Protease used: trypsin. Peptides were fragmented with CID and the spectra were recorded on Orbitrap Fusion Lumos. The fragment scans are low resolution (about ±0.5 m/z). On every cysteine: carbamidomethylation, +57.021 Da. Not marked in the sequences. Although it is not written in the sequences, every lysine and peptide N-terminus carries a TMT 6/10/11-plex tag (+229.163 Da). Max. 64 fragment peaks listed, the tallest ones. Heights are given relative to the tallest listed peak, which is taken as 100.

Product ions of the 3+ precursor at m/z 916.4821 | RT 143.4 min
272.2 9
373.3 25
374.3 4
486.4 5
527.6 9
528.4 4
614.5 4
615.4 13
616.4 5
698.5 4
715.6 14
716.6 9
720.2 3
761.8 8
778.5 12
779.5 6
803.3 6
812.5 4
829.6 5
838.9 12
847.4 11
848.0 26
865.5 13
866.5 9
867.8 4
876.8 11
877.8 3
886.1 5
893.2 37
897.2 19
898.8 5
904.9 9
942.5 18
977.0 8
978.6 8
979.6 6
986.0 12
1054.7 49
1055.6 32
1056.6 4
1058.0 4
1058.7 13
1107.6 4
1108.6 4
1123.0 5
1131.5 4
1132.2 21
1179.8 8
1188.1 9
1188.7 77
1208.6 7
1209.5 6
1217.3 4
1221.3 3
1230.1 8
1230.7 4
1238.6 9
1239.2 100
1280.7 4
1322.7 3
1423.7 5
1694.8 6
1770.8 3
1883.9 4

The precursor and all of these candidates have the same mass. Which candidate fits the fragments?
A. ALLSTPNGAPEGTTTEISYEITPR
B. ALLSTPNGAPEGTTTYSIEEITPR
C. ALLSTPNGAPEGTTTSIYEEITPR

The answer is A. The b and y ions that match come to 16 for A, 13 for B and 13 for C.

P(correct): 99%
What each peak is:
| m/z | ion |
|---|---|
| 272.2 | y2 |
| 373.3 | y3 |
| 374.3 | y3 isotope |
| 486.4 | y4 |
| 527.6 | b3 |
| 528.4 | b3 isotope |
| 614.5 | b4 |
| 615.4 | y5 |
| 616.4 | y5 isotope |
| 715.6 | b5 |
| 716.6 | b5 isotope |
| 720.2 | b13^2+ |
| 778.5 | y6 |
| 779.5 | y6 isotope |
| 838.9 | y15-NH3^2+ or y15-H2O^2+ |
| 847.4 | y15^2+ or y7-H2O |
| 865.5 | y7 |
| 866.5 | y7 isotope |
| 942.5 | b17^2+ |
| 978.6 | y8 |
| 979.6 | y8 isotope |
| 986.0 | b18^2+ |
| 1054.7 | b9 |
| 1055.6 | b9 isotope |
| 1107.6 | y9 |
| 1188.1 | b21^2+ |
| 1208.6 | y10 |
| 1209.5 | y10 isotope |
| 1238.6 | b22^2+ |
| 1280.7 | b11 |